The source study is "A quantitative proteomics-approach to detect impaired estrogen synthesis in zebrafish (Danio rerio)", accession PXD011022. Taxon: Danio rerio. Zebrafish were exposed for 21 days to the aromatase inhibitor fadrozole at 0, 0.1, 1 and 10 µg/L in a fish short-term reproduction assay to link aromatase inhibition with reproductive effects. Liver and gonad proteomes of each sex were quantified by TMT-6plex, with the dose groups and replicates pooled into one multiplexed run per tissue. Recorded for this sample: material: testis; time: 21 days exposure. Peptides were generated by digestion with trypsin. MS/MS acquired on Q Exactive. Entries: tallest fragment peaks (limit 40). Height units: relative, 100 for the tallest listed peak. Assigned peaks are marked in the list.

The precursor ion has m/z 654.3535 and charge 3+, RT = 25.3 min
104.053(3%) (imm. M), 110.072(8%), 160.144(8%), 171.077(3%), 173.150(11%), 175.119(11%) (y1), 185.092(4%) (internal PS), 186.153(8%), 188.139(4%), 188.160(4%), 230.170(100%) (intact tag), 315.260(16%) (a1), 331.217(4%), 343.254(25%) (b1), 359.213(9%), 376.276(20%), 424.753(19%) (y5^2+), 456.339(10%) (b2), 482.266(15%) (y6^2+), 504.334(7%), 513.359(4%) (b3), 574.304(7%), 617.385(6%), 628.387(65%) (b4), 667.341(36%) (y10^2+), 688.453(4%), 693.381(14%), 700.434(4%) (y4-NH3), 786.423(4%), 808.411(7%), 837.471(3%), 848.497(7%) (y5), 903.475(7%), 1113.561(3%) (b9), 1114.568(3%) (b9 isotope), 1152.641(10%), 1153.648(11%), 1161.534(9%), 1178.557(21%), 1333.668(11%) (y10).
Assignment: (tmt)-ILGDPSADDMANK(tmt)R [very strong, 99%]
Mods: a TMT 6/10/11-plex tag on the N-terminus and a TMT 6/10/11-plex tag on K13
Bonds covered: 7 of 13
Organism: Danio rerio
Precursor neutral mass: 1960.039 Da
Order not fixed by the main ion series: P5-D8, M10-K13